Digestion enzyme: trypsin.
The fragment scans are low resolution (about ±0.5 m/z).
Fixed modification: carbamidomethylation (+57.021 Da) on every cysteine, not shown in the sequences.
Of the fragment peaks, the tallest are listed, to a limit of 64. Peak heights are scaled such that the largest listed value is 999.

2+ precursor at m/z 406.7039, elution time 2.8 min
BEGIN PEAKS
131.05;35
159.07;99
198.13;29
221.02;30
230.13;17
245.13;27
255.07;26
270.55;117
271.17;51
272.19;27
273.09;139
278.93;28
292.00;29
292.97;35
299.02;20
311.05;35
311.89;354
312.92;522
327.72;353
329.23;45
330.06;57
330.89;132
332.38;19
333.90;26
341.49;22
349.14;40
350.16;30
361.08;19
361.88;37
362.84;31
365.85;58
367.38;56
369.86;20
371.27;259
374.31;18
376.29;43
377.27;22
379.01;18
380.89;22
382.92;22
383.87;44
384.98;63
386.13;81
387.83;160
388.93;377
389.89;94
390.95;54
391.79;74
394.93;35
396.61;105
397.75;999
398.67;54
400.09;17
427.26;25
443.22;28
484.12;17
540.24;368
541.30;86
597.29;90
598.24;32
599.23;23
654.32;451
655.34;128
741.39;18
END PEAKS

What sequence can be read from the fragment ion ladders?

The precursor m/z of 406.7039 at charge 2+ translates to a neutral mass of 811.393 Da.

Beginning at water plus a proton (19.018), read the y ions from the C-terminus:
y2 272.19: +253.17 = possibly P + R (order not shown)
y3 329.23: +57.04 = G
y4 386.13: +56.90 = G
y5 443.22: +57.09 = G
y6 540.24: +97.02 = P
y7 597.29: +57.05 = G
y8 654.32: +57.03 = G
MH+ - last y ion: 158.08 = possibly A + S, or G + T (order not shown)

Start at 1.007 (a proton) and follow the b series from the N-terminus:
b2 159.07: +158.06 = possibly A + S, or G + T (order not shown)
b? 273.09: +114.02 = a gap consistent with N, or G + G
b? 427.26: +154.17 = possibly G + P (order not shown)

Sequence with mass gaps: (158.06 Da)GGPGGG(253.17 Da).

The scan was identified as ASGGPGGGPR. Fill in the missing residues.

158.06: AS, 158.069 by calculation
253.17: PR, 253.154 by calculation
Whole peptide: calculated 811.394 Da, measured 811.393.

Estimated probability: 99%
Fragment ions: a2 (131.05); b2 (159.07); b3-H2O (198.13); a4 (245.13); y6++ (270.55); y2 (272.19); b4 (273.09); y8++ (327.72); y3 (329.23); y9++ (371.27); y4 (386.13); p-H2O++ (397.75); b6 (427.26); y5 (443.22); y6 (540.24); y7 (597.29); y7 isotope (598.24); y8 (654.32); y8 isotope (655.34)